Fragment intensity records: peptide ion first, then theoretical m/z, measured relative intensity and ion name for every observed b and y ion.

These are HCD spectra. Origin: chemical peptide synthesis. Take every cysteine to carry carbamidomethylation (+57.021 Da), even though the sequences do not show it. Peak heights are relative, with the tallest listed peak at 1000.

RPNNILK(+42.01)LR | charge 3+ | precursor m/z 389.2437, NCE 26
[175.1190,80] (y_1)
[229.6579,20] (y_3^2+)
[241.6271,40] (b_4^2+)
[254.1611,100] (b_2)
[286.2000,40] (y_4^2+)
[288.2030,120] (y_2)
[298.1692,20] (b_5^2+)
[368.2041,120] (b_3)
[458.3085,640] (y_3)
[482.2470,980] (b_4)
[571.3926,1000] (y_4)
[595.3311,190] (b_5)
[684.4767,40] (y_5)
[708.4152,40] (b_6)

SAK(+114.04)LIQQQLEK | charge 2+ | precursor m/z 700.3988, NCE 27
[147.1128,130] (y_1)
[159.0764,20] (b_2)
[276.1554,120] (y_2)
[389.2395,110] (y_3)
[401.2143,710] (b_3)
[514.2984,420] (b_4)
[517.2980,120] (y_4)
[621.3643,800] (y_9^2+)
[627.3824,290] (b_5)
[645.3566,260] (y_5)
[656.8828,100] (y_10^2+)
[755.4410,120] (b_6)
[773.4152,650] (y_6)
[883.4996,60] (b_7)
[886.4993,910] (y_7)
[999.5833,1000] (y_8)
[1011.5582,70] (b_8)
[1124.6422,80] (b_9)
[1241.7212,70] (y_9)
[1253.6848,90] (b_10)

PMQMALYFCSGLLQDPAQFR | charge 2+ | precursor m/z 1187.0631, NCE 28
[175.1190,80] (y_1)
[229.1005,60] (b_2)
[322.1874,110] (y_2)
[357.1591,480] (b_3)
[450.2459,50] (y_3)
[488.1996,170] (b_4)
[521.2831,10] (y_4)
[559.2367,420] (b_5)
[618.3358,1000] (y_5)
[672.3207,390] (b_6)
[733.3628,270] (y_6)
[835.3841,320] (b_7)
[861.4213,230] (y_7)
[974.5054,260] (y_8)
[982.4525,110] (b_8)
[1073.0165,20] (y_18^2+)
[1087.5895,50] (y_9)
[1142.4832,60] (b_9)
[1144.6110,180] (y_10)
[1229.5151,20] (b_10)
[1231.6429,200] (y_11)
[1391.6736,290] (y_12)
[1399.6207,70] (b_12)
[1512.7048,20] (b_13)
[1538.7421,280] (y_13)
[1701.8053,150] (y_14)
[1755.7903,20] (b_15)
[1814.8894,20] (y_15)

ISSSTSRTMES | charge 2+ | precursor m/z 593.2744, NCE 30
[106.0499,80] (y_1)
[201.1234,580] (b_2)
[235.0925,80] (y_2)
[710.3138,230] (y_6)
[811.3615,360] (y_7)
[898.3935,480] (y_8)
[951.4564,170] (b_9)
[985.4255,1000] (y_9)
[1072.4575,920] (y_10)

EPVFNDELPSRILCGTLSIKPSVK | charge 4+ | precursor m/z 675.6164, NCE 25
[147.1128,47] (y_1)
[227.1026,24] (b_2)
[326.1711,12] (b_3)
[379.7422,24] (y_7^2+)
[430.2660,59] (y_4)
[436.2842,24] (y_8^2+)
[515.3188,24] (y_10^2+)
[558.3610,47] (y_5)
[586.0098,541] (y_16^3+)
[595.3341,82] (y_11^2+)
[623.7045,212] (y_17^3+)
[651.8762,35] (y_12^2+)
[666.7188,200] (y_18^3+)
[705.0610,647] (y_19^3+)
[708.4182,12] (y_13^2+)
[743.0753,1000] (y_20^3+)
[758.4771,106] (y_7)
[792.0981,800] (y_21^3+)
[825.1210,200] (y_22^3+)
[857.4719,12] (y_23^3+)
[871.5612,24] (y_8)
[878.5111,200] (y_16^2+)
[935.0532,24] (y_17^2+)
[999.5745,12] (y_18^2+)
[1029.6302,12] (y_10)
[1057.0879,12] (y_19^2+)

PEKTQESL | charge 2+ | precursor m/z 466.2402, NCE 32
[132.1019,760] (y_1)
[219.1339,1000] (y_2)
[227.1026,440] (b_2)
[292.6556,50] (b_5^2+)
[348.1765,70] (y_3)
[355.1976,280] (b_3)
[357.1768,120] (b_6^2+)
[400.6929,540] (b_7^2+)
[456.2453,170] (b_4)
[476.2351,30] (y_4)
[577.2828,60] (y_5)
[584.3038,340] (b_5)
[705.3777,450] (y_6)
[713.3464,300] (b_6)
[800.3785,220] (b_7)
[834.4203,530] (y_7)

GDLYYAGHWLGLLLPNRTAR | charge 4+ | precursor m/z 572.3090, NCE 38
[173.0557,80] (b_2)
[175.1190,160] (y_1)
[246.1561,20] (y_2)
[286.1397,150] (b_3)
[347.2037,30] (y_3)
[357.7039,70] (y_6^2+)
[414.2459,60] (y_7^2+)
[449.2031,10] (b_4)
[470.7880,70] (y_8^2+)
[516.3037,170] (y_13^3+)
[527.3300,60] (y_9^2+)
[535.3109,70] (y_14^3+)
[555.8408,580] (y_10^2+)
[558.9899,100] (y_15^3+)
[612.3828,740] (y_11^2+)
[667.6987,30] (y_17^3+)
[705.4224,1000] (y_12^2+)
[714.4006,110] (y_6)
[773.9519,90] (y_13^2+)
[802.4626,250] (y_14^2+)
[827.4846,30] (y_7)
[837.9812,270] (y_15^2+)
[919.5128,80] (y_16^2+)
[940.5687,20] (y_8)
[1110.6742,40] (y_10)
[1223.7583,10] (y_11)

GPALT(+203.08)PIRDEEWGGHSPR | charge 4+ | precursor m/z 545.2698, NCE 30
[155.0815,300] (b_2)
[226.1186,390] (b_3)
[248.6350,30] (y_4^2+)
[272.1717,30] (y_2)
[277.1457,30] (y_5^2+)
[305.6564,30] (y_6^2+)
[339.2027,80] (b_4)
[359.2037,50] (y_3)
[398.6961,80] (y_7^2+)
[496.2627,30] (y_4)
[512.5832,100] (y_13^3+)
[553.2841,40] (y_5)
[610.3056,150] (y_6)
[663.3027,20] (y_11^2+)
[719.8447,10] (y_12^2+)
[768.3711,1000] (y_13^2+)
[796.3849,80] (y_7)
[925.4275,20] (y_8)
[1054.4701,10] (y_9)

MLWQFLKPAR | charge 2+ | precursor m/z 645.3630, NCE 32
[175.1190,370] (y_1)
[245.1318,270] (b_2)
[343.2088,610] (y_3)
[430.2610,230] (y_7^2+)
[431.2112,120] (b_3)
[471.3038,410] (y_4)
[523.3007,1000] (y_8^2+)
[579.8428,250] (y_9^2+)
[584.3879,580] (y_5)
[706.3381,130] (b_5)
[731.4563,910] (y_6)
[859.5148,860] (y_7)
[1045.5941,620] (y_8)

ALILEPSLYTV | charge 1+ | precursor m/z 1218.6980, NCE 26
[185.1284,10] (b_2)
[298.2125,90] (b_3)
[411.2966,70] (b_4)
[540.3392,190] (b_5)
[637.3920,20] (b_6)
[679.3661,1000] (y_6)
[724.4240,90] (b_7)
[808.4087,100] (y_7)
[837.5081,160] (b_8)
[921.4928,40] (y_8)
[1000.5714,180] (b_9)
[1034.5768,20] (y_9)
[1101.6190,70] (b_10)